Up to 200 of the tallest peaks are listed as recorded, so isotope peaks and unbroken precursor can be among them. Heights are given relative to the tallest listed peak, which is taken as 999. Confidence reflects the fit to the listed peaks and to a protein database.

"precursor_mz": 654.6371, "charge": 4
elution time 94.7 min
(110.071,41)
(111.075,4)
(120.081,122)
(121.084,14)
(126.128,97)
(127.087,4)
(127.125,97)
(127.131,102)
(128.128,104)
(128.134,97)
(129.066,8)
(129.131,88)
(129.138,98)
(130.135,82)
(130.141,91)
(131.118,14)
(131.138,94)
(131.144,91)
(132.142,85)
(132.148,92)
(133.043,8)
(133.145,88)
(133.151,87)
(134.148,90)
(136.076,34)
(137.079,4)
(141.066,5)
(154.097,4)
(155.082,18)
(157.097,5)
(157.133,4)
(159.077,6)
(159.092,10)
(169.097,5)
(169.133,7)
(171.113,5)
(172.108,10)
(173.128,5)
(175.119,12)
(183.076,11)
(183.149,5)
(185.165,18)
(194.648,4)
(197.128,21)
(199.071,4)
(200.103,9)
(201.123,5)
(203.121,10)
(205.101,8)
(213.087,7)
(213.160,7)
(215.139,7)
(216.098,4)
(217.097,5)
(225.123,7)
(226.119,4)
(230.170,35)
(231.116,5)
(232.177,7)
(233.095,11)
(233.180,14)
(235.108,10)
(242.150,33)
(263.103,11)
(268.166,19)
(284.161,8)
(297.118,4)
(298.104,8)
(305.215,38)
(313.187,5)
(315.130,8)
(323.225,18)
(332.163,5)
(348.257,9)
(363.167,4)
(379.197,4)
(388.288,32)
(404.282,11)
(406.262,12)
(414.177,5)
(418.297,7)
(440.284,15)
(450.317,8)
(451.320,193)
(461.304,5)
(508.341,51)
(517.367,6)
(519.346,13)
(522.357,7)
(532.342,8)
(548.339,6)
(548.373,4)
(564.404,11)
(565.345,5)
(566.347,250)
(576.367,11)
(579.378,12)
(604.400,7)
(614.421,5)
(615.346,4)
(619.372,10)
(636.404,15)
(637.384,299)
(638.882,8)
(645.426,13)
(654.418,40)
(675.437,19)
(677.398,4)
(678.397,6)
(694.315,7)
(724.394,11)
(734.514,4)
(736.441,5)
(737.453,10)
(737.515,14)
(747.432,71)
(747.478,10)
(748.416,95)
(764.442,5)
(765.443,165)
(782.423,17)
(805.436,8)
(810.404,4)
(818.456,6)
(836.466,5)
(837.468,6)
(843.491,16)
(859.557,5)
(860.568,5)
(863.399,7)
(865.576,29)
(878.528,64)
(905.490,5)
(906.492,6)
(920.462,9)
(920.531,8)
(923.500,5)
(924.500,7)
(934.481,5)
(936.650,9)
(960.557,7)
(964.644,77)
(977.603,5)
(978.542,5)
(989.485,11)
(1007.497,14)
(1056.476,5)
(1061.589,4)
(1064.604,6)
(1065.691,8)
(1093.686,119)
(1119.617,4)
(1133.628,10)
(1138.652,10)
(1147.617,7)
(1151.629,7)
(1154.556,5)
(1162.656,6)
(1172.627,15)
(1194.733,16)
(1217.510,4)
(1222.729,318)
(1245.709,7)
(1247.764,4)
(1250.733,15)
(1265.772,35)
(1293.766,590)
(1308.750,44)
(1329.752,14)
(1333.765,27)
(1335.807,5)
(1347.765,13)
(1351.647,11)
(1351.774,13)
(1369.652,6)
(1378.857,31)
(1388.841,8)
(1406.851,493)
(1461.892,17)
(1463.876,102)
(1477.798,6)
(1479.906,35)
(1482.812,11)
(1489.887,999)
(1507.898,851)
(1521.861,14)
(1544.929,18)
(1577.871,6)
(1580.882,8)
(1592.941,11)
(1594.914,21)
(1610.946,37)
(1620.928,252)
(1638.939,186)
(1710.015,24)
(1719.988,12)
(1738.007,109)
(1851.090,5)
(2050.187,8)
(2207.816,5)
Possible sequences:
- (+304.21)-K(+304.21)QVEEALTMVIQADK(+304.21) (confident, 99%)
Precursor error: +0.3 ppm | Share of listed intensity explained: 82% | Backbone bonds with an ion: 14 of 14 | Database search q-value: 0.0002
Marked peaks: tag reporter 126.128, tag reporter 127.125, tag reporter 127.131, tag reporter 128.128, tag reporter 128.134, tag reporter 129.131, tag reporter 129.138, tag reporter 130.135, tag reporter 130.141, tag reporter 131.138, tag reporter 131.144, tag reporter 132.142, tag reporter 132.148, tag reporter 133.145, tag reporter 133.151, tag reporter 134.148, internal-QA-CO 172.108, internal-VI-CO 185.165, internal-LT-H2O 197.128, internal-QA 200.103, internal-MV-CO 203.121, internal-TM-CO 205.101, internal-VI 213.160, internal-LT 215.139, internal-MV 231.116, internal-TM 233.095, internal-IQ 242.150, cleaved tag 305.215, internal-IQA 313.187, internal-QAD 315.130, internal-TMV 332.163, y1 451.320, y2-H2O 548.339, y2 566.347, y3-H2O 619.372, y3 637.384, b1 737.515, y4-H2O 747.432, y4-NH3 748.416, y4 765.443, b2 865.576, y5 878.528, a3 936.650, b3 964.644, y6 977.603, a4 1065.691, b4 1093.686, a5 1194.733, b5 1222.729, a6 1265.772, b6 1293.766, a7 1378.857, b7-H2O 1388.841, b7 1406.851, a8 1479.906, b8-H2O 1489.887, b8 1507.898, a9 1610.946, b9-H2O 1620.928, b9 1638.939, a10 1710.015, b10-H2O 1719.988, b10 1738.007, b11 1851.090, b13 2050.187

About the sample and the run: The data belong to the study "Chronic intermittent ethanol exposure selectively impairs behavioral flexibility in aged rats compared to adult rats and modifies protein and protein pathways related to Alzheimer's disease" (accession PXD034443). Sample source (organism): Rattus norvegicus. The sample: material: hippocampus; time: young adult (8 weeks old at start); tmt mix: ethanol gavage and water gavage rats; fraction: 9. Digestion of the proteins employed trypsin. Measured on Q Exactive HF.